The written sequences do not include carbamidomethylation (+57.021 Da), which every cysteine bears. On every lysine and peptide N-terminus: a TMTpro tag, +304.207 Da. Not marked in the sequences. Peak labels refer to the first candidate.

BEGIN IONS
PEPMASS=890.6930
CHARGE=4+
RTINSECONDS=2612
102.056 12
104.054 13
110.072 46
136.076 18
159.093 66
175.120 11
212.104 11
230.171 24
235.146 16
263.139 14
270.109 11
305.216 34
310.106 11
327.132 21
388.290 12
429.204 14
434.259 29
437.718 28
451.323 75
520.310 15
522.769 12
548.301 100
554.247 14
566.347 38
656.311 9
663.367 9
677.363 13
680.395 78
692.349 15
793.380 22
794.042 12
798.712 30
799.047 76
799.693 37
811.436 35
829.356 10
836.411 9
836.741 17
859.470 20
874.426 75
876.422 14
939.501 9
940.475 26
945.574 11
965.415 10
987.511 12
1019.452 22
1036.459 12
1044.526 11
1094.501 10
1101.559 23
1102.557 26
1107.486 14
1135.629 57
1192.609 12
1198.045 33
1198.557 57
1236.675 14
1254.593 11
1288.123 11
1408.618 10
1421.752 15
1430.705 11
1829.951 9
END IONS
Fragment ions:
548.301 b2
680.395 y3
799.047 b20 3+ isotope
451.323 y1
874.426 b5
159.093 imm. W
110.072 imm. H
566.347 y2
811.436 y4
305.216 whole tag
798.712 b20 3+
434.259 b1
940.475 y5
1102.557 b8 isotope
1101.559 b8
327.132 internal PND
836.741 b21 3+ isotope
520.310 a2
104.054 imm. M
102.056 imm. E
987.511 b6
1044.526 b7
212.104 internal NP
663.367 y3-NH3
836.411 b21 3+
Suggested sequence: ENPNDLGGWAAHGDRESPADLLEMNDK
Confidence: 99%
Modified residues: only the fixed ones | Chemical formula: C139[13C]14H237N39[15N]4O52S | Calculated monoisotopic mass: 3558.7295 Da | Explained intensity: 57% | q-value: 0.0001 | Order not fixed by the main ion series: P3-D5, W9-D20

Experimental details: The sample was sourced from Mus musculus. Conditions of this sample: material: medial prefrontal cortex. Digestion protease: trypsin. Measured on Orbitrap Fusion Lumos.